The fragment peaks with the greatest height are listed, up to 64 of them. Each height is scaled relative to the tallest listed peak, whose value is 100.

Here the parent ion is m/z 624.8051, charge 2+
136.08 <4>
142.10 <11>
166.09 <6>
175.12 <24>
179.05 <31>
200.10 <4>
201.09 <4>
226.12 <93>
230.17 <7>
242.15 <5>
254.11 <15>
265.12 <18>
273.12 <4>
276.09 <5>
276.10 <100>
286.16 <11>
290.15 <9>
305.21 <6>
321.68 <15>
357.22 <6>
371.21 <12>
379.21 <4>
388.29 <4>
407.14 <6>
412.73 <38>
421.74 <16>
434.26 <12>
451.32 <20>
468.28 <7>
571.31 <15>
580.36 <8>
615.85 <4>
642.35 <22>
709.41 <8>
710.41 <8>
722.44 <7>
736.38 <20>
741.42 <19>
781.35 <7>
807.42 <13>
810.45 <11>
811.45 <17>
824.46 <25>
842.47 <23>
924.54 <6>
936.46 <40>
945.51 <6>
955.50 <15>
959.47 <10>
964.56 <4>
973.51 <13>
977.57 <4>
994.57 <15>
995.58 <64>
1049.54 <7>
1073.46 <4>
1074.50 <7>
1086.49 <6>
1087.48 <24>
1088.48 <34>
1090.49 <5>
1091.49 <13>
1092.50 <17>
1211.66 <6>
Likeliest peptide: [TMTpro]-EHAVTMPC[Carbamidomethyl]
Match probability: 99%
Modifications: a TMTpro tag on the N-terminus and carbamidomethylation on C8; Elemental formula: C46[13C]7H86N12[15N]2O16S2; Mass error: -0.5 ppm; Share of listed intensity explained: 36%; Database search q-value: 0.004; Protein match: Guanine nucleotide-binding protein subunit beta-5 (Gnb5, P62881)
Ions assigned: 179.05 -> y(1) | 276.10 -> y(2) | 305.21 -> cleaved tag | 371.21 -> b(4)²⁺ | 407.14 -> y(3) | 412.73 -> b(5)-H2O²⁺ | 421.74 -> b(5)²⁺ | 434.26 -> b(1) | 571.31 -> b(2) | 642.35 -> b(3) | 741.42 -> b(4) | 824.46 -> b(5)-H2O | 842.47 -> b(5) | 945.51 -> a(6) | 955.50 -> b(6)-H2O | 973.51 -> b(6)

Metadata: Organism(s): Mus musculus. Sample details: extract: streptavidin-enriched biotinylated proteins; fraction: fraction 3. The proteins had been digested by trypsin. Precursor fragmentation: HCD.